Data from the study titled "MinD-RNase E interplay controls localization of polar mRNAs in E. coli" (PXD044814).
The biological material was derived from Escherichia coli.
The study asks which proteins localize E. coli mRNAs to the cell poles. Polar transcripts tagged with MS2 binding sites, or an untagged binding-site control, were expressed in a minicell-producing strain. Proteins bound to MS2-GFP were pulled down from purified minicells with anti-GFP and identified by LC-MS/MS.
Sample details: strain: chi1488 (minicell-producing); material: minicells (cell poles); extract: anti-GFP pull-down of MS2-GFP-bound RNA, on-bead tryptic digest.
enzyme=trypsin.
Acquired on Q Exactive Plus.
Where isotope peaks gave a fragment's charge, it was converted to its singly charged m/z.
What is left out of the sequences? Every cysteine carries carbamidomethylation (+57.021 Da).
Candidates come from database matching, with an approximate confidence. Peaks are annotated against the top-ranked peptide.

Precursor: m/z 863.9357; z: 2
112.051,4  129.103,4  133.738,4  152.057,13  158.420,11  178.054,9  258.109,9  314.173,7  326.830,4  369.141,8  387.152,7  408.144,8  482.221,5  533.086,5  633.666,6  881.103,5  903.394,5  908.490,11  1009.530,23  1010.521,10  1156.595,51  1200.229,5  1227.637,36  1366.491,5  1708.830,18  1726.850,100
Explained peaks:
| m/z | ion |
|---|---|
| 908.49 | y7 |
| 1009.53 | y8 |
| 1156.60 | y9 |
| 1227.64 | y10 |
| 258.11 | b3 |
| 387.15 | b4 |
| 129.10 | y1-H2O |
| 369.14 | b4-H2O |
| 482.22 | b5-H2O |
| 314.17 | int(AEL) |
Call: EGAELAFTYQNDKLK [0.90]
Molecular formula: C77H119N19O26; Theoretical neutral mass: 1725.8574 Da; Matched intensity: 43%; Cleavages seen: 6 of 14; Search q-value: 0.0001; Taxon: Escherichia coli; Residues the ladder does not order: E1-A3, Y9-K15